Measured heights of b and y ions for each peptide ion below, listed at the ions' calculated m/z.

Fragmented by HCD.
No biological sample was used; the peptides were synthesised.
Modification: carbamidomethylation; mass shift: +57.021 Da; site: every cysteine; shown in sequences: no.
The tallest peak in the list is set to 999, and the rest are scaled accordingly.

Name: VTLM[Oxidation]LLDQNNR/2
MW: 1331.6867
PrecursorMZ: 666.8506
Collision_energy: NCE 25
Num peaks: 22
175.119 60 y1
201.123 210 b2
289.162 90 y2
314.207 100 b3
403.205 180 y3
461.243 330 b4
510.251 330 y8++
531.263 340 y4
566.793 749 y9++
574.327 230 b5
617.316 190 y10++
646.290 999 y5
687.411 140 b6
759.374 819 y6
802.438 60 b7
872.458 719 y7
930.496 20 b8
1019.494 400 y8
1044.539 10 b9
1132.578 170 y9
1158.582 10 b10
1233.626 30 y10

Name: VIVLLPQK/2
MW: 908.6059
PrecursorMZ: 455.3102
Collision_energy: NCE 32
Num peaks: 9
147.113 20 y1
213.160 420 b2
275.171 40 y2
312.228 50 b3
372.224 999 y3
485.308 180 y4
598.392 140 y5
697.461 390 y6
810.545 40 y7

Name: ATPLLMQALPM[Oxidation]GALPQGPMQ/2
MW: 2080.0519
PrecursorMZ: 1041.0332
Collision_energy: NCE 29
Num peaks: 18
147.076 70 y1
278.117 30 y2
375.170 110 y3
383.229 30 b4
432.191 250 y4
496.313 70 b5
560.250 30 y5
627.353 40 b6
657.302 999 y6
755.412 50 b7
770.387 110 y7
826.449 160 b8
898.445 20 y9
939.533 230 b9
1142.533 400 y11
1255.617 30 y12
1311.680 30 b13
1424.764 60 b14

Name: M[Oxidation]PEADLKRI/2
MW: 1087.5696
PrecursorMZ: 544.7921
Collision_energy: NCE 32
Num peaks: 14
245.095 370 b2
288.203 220 y2
374.138 230 b3
416.298 160 y3
422.748 120 y7++
445.175 60 b4
471.274 779 y8++
479.245 260 b8++
529.382 500 y4
560.202 100 b5
644.409 480 y5
715.446 999 y6
844.489 669 y7
941.541 699 y8

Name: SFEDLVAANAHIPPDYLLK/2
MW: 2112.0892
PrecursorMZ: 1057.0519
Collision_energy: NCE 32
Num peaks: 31
147.113 70 y1
235.108 130 b2
260.197 90 y2
364.150 40 b3
373.281 30 y3
479.177 190 b4
536.344 90 y4
592.261 110 b5
676.372 20 y12++
691.330 50 b6
711.891 40 y13++
748.424 50 y6
761.425 10 y14++
762.367 40 b7
817.967 20 y15++
833.404 30 b8
845.477 999 y7
875.480 10 y16++
940.002 10 y17++
947.447 10 b9
958.561 90 y8
1018.484 70 b10
1095.620 60 y9
1155.543 160 b11
1166.657 40 y10
1268.627 170 b12
1280.700 70 y11
1351.737 70 y12
1422.774 120 y13
1521.842 40 y14
1577.759 20 b15

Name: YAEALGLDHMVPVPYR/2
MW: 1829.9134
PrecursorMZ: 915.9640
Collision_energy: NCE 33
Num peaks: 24
175.119 280 y1
235.108 260 b2
364.150 280 b3
435.187 220 b4
435.235 320 y3
499.766 60 y8++
631.356 999 y5
642.332 270 y11++
698.874 120 y12++
730.425 260 y6
734.392 200 y13++
798.914 120 y14++
833.404 50 b8
834.432 120 y15++
861.465 250 y7
970.463 150 b9
998.524 500 y8
1101.503 190 b10
1113.551 280 y9
1200.572 330 b11
1226.635 100 y10
1283.656 599 y11
1396.741 300 y12
1467.778 60 y13

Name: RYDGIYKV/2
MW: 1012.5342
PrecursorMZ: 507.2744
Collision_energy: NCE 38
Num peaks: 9
118.086 69 y1
246.181 305 y2
320.172 42 b2
409.245 28 y3
435.199 513 b3
492.220 749 b4
605.304 999 b5
768.367 569 b6
896.462 83 b7

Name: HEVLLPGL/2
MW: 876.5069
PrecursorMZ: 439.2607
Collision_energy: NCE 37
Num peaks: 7
132.102 240 y1
189.123 90 y2
267.109 999 b2
286.176 799 y3
366.177 919 b3
479.261 809 b4
592.345 240 b5

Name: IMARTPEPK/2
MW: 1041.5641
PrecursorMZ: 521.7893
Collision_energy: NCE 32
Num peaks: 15
147.113 90 y1
244.166 759 y2
245.132 40 b2
400.210 20 b7++
448.737 10 b8++
465.247 60 y8++
470.261 10 y4
472.270 30 b4
571.309 10 y5
573.318 40 b5
670.370 20 b6
727.410 30 y6
798.447 210 y7
799.413 999 b7
929.487 160 y8

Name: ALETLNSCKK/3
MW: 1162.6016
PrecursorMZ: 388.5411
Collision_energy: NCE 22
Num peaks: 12
147.113 10 y1
185.128 160 b2
318.660 10 y5++
375.202 50 y6++
425.726 190 y7++
435.238 10 y3
490.247 999 y8++
522.270 40 y4
546.790 250 y9++
636.313 70 y5
749.397 50 y6
850.445 30 y7

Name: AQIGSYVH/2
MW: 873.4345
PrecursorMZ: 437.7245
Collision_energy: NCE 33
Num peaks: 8
156.077 999 y1
200.103 709 b2
255.145 270 y2
313.187 20 b3
418.208 70 y3
505.241 60 y4
562.262 330 y5
675.346 220 y6

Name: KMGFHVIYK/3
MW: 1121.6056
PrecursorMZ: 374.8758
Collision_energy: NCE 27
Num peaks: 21
147.113 450 y1
260.143 20 b2
261.668 50 y4++
301.149 230 b5++
310.176 649 y2
330.197 260 y5++
350.684 130 b6++
403.732 120 y6++
407.226 80 b7++
423.260 420 y3
432.242 569 y7++
464.233 100 b4
488.757 50 b8++
497.763 999 y8++
522.329 450 y4
601.292 340 b5
659.388 200 y5
700.360 120 b6
806.456 60 y6
813.444 60 b7
863.477 240 y7

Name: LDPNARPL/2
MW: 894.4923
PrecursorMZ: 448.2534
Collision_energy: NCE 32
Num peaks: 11
132.102 140 y1
229.118 150 b2
229.155 70 y2
334.198 999 y6++
382.706 40 b7++
385.256 50 y3
391.711 80 y7++
456.293 320 y4
570.336 879 y5
667.389 979 y6
782.416 120 y7